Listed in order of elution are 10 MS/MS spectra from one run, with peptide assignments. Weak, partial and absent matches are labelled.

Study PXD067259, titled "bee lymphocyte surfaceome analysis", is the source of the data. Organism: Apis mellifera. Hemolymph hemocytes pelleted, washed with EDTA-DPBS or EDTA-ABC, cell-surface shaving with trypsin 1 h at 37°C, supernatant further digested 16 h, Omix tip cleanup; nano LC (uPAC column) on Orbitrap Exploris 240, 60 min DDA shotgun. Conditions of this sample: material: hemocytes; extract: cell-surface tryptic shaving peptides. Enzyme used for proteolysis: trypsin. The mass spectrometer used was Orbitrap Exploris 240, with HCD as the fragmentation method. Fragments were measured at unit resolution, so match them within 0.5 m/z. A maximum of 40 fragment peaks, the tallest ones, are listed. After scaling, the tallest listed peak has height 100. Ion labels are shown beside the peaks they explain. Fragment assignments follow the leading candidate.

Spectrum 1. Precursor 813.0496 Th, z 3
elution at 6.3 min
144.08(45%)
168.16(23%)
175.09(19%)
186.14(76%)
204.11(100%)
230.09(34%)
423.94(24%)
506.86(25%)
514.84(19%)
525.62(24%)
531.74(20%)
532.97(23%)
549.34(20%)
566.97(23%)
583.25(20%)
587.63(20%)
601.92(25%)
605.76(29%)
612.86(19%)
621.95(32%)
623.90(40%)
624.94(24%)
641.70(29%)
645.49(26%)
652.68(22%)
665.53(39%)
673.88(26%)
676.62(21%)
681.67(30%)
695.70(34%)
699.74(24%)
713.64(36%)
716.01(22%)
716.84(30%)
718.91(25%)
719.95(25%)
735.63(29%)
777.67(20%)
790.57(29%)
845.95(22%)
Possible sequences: unidentified

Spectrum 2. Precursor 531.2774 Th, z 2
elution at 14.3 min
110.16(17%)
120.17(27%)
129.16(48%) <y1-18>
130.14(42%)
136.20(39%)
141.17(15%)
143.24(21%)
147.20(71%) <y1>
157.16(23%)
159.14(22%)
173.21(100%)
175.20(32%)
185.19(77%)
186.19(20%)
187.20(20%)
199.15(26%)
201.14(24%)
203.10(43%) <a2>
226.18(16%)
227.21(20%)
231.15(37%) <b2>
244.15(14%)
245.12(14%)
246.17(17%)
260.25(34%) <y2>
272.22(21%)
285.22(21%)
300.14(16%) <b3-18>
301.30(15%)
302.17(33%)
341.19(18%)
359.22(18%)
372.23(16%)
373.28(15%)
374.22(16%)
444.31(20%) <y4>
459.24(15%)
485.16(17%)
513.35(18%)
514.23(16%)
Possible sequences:
  DDSSNVAIIK (95%)
Modifications: none | Formula: C44H76N12O18 | Calculated mass: 1060.5401 Da | Bonds covered: 4 of 9 | Stretches of unproven order: S3-V6, A7-I8

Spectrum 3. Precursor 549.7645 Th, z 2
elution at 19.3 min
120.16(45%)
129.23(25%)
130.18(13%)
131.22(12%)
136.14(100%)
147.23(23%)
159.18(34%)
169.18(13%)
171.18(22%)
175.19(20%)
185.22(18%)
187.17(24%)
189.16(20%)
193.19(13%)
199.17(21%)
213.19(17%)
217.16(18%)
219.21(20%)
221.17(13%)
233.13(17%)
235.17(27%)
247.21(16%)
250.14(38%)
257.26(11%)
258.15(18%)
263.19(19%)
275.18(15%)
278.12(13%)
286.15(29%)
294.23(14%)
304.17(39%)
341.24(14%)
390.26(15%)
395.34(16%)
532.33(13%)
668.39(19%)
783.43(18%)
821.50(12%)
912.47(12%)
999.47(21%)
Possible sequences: no peptide assigned

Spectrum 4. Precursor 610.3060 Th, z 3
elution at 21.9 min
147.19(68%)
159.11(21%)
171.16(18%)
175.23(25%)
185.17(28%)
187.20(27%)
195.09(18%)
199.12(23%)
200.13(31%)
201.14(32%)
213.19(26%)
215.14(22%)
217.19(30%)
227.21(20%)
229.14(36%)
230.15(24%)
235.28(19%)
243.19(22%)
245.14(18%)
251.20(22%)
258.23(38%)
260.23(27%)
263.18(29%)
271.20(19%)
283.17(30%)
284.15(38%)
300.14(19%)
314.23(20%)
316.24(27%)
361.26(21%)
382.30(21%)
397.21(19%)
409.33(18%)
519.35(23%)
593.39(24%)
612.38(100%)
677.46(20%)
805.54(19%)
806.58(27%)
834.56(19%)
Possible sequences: none found

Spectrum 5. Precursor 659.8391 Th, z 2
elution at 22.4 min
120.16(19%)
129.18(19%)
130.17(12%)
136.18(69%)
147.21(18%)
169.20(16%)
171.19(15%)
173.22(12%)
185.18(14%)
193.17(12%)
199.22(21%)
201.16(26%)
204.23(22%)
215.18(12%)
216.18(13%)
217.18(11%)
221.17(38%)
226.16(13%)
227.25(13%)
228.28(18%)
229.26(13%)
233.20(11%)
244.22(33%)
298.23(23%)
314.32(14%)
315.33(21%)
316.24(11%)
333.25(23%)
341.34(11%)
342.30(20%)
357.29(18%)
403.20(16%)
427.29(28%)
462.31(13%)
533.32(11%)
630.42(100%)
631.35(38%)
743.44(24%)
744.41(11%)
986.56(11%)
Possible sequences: no confident match

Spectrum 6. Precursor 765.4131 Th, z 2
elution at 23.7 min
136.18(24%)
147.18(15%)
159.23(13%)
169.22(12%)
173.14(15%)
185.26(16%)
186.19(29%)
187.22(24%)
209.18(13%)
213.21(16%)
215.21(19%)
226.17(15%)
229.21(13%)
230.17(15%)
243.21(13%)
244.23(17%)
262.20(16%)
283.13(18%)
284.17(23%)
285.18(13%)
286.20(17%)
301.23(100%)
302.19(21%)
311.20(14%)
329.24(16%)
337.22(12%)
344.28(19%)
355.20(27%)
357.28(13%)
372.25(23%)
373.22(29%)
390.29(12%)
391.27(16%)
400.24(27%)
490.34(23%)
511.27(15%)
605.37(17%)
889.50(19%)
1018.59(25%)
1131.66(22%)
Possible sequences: not identified

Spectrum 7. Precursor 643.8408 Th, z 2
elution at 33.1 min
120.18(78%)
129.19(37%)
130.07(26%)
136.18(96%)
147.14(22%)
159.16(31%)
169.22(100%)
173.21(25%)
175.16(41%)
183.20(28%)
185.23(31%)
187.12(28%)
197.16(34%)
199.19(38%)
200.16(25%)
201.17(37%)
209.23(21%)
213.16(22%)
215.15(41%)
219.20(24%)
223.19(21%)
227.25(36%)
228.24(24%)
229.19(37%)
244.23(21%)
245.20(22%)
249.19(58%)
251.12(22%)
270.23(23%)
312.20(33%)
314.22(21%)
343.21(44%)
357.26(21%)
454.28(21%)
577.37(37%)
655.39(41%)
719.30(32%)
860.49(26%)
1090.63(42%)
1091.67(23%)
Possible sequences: not identified

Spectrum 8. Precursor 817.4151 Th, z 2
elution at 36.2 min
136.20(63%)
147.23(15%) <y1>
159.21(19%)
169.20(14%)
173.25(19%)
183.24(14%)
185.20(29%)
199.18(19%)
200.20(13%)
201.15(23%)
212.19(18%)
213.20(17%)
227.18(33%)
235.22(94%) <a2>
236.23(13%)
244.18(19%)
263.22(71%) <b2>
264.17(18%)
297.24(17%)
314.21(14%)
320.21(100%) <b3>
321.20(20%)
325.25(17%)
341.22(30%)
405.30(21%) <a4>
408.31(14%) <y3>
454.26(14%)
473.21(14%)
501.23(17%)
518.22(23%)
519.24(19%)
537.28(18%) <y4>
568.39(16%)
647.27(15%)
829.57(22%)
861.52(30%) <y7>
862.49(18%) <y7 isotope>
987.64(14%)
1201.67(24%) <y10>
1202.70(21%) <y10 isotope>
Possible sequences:
  YVGLPENPNIENFK (90%)
Modifications: none | Formula: C75H112N18O23 | Calculated mass: 1632.8148 Da | Bonds covered: 7 of 13 | Stretches of unproven order: Y1-V2, P5-N7, P8-I10, N12-F13

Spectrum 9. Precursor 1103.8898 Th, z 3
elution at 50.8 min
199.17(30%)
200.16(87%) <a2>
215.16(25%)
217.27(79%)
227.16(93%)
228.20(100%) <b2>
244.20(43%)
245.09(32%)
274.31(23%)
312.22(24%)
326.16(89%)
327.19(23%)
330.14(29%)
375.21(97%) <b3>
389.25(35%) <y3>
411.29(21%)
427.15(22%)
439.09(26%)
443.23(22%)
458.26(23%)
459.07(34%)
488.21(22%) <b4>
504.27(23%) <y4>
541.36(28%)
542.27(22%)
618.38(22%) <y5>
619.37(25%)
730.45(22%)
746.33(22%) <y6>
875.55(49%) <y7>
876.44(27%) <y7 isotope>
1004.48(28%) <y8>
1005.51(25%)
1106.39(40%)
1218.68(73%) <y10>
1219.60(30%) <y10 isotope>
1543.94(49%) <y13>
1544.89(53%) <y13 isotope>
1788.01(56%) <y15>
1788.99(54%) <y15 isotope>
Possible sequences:
  NIFISELETSQIFPFPEVLTEEQNDTLR (90%)
Modifications: none | Formula: C149H229N35O50 | Calculated mass: 3308.6453 Da | Bonds covered: 12 of 27 | Stretches of unproven order: N1-I2, S5-F13, P14-F15, P16-V18, L19-T20, T26-R28

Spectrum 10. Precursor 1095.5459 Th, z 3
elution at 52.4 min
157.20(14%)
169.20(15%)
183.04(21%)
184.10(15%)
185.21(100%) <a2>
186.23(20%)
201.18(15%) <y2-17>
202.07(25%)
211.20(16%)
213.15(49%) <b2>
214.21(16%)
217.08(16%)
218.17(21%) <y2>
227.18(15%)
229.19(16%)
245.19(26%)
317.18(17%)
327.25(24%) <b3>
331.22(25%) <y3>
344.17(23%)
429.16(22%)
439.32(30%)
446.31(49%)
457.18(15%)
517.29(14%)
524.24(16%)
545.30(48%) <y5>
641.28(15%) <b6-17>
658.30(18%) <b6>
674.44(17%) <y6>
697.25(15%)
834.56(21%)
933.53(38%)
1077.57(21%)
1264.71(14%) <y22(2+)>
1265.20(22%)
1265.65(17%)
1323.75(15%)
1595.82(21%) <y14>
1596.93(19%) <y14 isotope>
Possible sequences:
  LVNSDEVPLLDEEHVFENMASEIETLLAK (90%)
Modifications: none | Formula: C144H230N34O51S | Calculated mass: 3283.6170 Da | Bonds covered: 9 of 28 | Stretches of unproven order: L1-V2, S4-E6, P8-V15, F16-I23, T25-L26, A28-K29